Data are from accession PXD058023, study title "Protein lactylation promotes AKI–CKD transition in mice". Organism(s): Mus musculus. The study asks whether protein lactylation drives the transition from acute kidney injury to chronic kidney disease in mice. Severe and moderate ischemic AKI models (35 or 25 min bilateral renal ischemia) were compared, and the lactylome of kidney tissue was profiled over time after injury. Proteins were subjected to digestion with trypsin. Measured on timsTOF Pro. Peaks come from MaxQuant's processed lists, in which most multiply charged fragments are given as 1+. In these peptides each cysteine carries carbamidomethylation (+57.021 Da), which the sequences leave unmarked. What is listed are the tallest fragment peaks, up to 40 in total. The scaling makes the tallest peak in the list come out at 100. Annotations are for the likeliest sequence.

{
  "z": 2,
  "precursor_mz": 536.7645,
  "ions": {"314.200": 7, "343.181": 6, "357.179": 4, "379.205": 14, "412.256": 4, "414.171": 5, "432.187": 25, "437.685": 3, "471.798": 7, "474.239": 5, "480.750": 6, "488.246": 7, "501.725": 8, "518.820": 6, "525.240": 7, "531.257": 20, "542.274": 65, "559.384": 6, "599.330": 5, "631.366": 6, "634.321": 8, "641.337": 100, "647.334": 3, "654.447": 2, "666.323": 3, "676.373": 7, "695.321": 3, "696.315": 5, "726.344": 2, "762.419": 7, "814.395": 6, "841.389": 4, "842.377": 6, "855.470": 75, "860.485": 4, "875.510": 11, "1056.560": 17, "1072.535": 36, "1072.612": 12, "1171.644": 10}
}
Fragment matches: {"379.21": "y3", "414.17": "b3-H2O", "432.19": "b3", "474.24": "internal CK(+86.04)V", "525.24": "y4-NH3", "531.26": "b4", "542.27": "y4", "641.34": "y5", "841.39": "b6", "855.47": "y6"}
Interpretation: GCK(+86.04)VYFGR
Estimated confidence: 90%
Monoisotopic mass: 1071.5172 Da; Mass error: -2.5 ppm; Cleavages seen: 5 of 7; Protein: Glycogen [starch] synthase, muscle (Gys1, Q9Z1E4); Protein positions: 98-105; Taxon: Mus musculus; Measured neutral mass: 1071.514 Da; Residues whose order the peaks leave open: G1-C2, G7-R8